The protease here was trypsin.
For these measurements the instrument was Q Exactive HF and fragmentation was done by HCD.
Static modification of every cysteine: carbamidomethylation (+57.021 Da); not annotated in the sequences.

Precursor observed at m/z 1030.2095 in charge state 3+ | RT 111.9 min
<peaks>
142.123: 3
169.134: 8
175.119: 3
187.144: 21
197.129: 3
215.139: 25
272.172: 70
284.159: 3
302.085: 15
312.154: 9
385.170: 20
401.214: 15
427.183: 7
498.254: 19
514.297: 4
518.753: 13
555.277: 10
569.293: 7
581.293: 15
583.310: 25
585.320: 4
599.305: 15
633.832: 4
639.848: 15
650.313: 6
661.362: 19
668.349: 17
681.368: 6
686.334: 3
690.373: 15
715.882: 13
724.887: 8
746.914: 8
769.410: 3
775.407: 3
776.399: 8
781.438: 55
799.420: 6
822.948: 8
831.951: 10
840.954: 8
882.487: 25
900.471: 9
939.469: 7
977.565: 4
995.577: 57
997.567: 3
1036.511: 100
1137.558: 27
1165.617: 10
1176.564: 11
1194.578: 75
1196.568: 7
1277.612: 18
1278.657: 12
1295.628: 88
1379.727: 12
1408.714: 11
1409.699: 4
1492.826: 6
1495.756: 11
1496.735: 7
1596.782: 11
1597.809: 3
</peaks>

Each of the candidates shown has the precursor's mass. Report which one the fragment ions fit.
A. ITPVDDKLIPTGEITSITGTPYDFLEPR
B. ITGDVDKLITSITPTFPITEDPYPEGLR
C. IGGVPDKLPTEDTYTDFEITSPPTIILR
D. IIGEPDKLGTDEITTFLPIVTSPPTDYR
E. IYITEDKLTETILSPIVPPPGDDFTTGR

Answer A: ITPVDDKLIPTGEITSITGTPYDFLEPR. The number of matched b and y ions is 23 for A, 3 for B, 1 for C, 1 for D and 2 for E.

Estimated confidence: high
Matched peaks: {"y8": 1036.511, "y11": 1295.628, "y10": 1194.578, "y2": 272.172, "b9": 995.577, "y9": 1137.558, "b8": 882.487, "b2": 215.139, "a2": 187.144, "internal PTGE": 385.170, "y5": 661.362, "internal PTGEI": 498.254, "y11-H2O": 1277.612, "b13²⁺": 690.373, "internal PTGEIT": 599.305, "y3": 401.214, "y8²⁺": 518.753, "b13": 1379.727, "y14": 1596.782, "y13": 1495.756, "y12": 1408.714, "y10-H2O": 1176.564, "b16-H2O²⁺": 831.951, "internal PVDDK": 555.277, "internal PVD": 312.154, "y6": 776.399, "b14²⁺": 746.914, "b16²⁺": 840.954, "internal PVDD": 427.183, "b14": 1492.826, "b13-H2O²⁺": 681.368, "b9-H2O": 977.565, "y4": 514.297, "y1": 175.119, "b2-H2O": 197.129, "b7": 769.410}